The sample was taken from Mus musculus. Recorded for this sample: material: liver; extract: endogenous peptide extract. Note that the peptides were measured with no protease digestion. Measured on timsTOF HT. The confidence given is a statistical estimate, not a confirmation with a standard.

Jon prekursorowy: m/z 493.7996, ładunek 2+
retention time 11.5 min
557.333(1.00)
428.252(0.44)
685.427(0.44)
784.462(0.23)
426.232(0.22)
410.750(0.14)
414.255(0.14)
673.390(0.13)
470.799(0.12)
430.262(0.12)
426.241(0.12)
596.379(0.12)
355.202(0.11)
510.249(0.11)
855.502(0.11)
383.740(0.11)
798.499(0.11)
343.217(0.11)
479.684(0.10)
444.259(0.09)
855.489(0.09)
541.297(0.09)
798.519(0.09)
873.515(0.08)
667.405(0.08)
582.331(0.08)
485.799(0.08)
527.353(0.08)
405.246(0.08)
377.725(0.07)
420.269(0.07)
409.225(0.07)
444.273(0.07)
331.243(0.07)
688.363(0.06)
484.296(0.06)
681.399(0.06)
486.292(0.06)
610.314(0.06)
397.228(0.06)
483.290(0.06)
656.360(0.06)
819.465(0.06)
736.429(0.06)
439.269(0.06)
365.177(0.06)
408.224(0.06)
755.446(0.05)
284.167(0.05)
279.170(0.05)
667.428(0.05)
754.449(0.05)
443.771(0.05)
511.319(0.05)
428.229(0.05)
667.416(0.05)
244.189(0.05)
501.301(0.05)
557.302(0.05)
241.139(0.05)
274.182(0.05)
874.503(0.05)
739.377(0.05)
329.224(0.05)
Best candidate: TSLKPEKAL [0.99]
Mods: none | Formula: C44H79N11O14 | Cleavages seen: 6 of 8
Fragment annotation:
557.333(1.00) = y5
428.252(0.44) = b8²⁺
685.427(0.44) = y6
784.462(0.23) = b7
426.232(0.22) = ?
410.750(0.14) = ?
414.255(0.14) = ?
673.390(0.13) = ?
470.799(0.12) = ?
430.262(0.12) = b4
426.241(0.12) = ?
596.379(0.12) = ?
355.202(0.11) = ?
510.249(0.11) = ?
855.502(0.11) = ?
383.740(0.11) = ?
798.499(0.11) = y7
343.217(0.11) = y6²⁺
479.684(0.10) = ?
444.259(0.09) = ?
855.489(0.09) = b8
541.297(0.09) = ?
798.519(0.09) = ?
873.515(0.08) = ?
667.405(0.08) = ?
582.331(0.08) = ?
485.799(0.08) = ?
527.353(0.08) = ?
405.246(0.08) = ?
377.725(0.07) = ?
420.269(0.07) = ?
409.225(0.07) = ?
444.273(0.07) = ?
331.243(0.07) = ?
688.363(0.06) = ?
484.296(0.06) = ?
681.399(0.06) = ?
486.292(0.06) = ?
610.314(0.06) = ?
397.228(0.06) = ?
483.290(0.06) = ?
656.360(0.06) = b6
819.465(0.06) = ?
736.429(0.06) = ?
439.269(0.06) = ?
365.177(0.06) = ?
408.224(0.06) = ?
755.446(0.05) = ?
284.167(0.05) = ?
279.170(0.05) = y5²⁺
667.428(0.05) = ?
754.449(0.05) = ?
443.771(0.05) = ?
511.319(0.05) = ?
428.229(0.05) = ?
667.416(0.05) = y6-H2O
244.189(0.05) = ?
501.301(0.05) = ?
557.302(0.05) = ?
241.139(0.05) = ?
274.182(0.05) = a3
874.503(0.05) = ?
739.377(0.05) = ?
329.224(0.05) = ?